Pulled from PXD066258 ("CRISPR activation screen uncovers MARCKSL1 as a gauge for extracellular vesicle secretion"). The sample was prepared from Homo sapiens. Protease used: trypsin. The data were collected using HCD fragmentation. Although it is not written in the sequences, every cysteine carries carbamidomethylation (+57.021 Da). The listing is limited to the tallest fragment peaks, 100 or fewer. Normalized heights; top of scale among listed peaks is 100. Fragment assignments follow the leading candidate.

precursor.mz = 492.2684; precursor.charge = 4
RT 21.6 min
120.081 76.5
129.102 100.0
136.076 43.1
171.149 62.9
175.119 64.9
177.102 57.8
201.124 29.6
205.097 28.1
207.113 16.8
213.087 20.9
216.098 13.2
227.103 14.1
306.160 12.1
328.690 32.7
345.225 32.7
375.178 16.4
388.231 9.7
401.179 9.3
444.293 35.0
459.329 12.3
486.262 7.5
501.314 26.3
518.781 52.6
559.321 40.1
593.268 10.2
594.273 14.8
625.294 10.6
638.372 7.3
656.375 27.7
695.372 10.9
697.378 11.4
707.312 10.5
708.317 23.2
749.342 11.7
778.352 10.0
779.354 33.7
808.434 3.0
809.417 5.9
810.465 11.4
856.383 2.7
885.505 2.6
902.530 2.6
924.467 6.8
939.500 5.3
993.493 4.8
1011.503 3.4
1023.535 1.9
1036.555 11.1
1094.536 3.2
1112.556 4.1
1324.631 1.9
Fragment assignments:
175.119 → y1+
171.149 → a2+
136.076 → Imm-Y
559.321 → y5+
444.293 → y4+
328.690 → y6++
345.225 → y3+
656.375 → y6+
695.372 → b14-H2O++
1023.535 → b10+
Best match: VVAYNKHGPGVSTPDVAVR
ID confidence: 90%
Alternatives: none close
Modified residues: none
Monoisotopic mass: 1965.0432 Da
Explained intensity: 33%
Backbone bonds with an ion: 6 of 18
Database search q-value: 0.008
Species: Homo sapiens
Order not fixed by the main ion series: V1-G10, V11-T13, A17-V18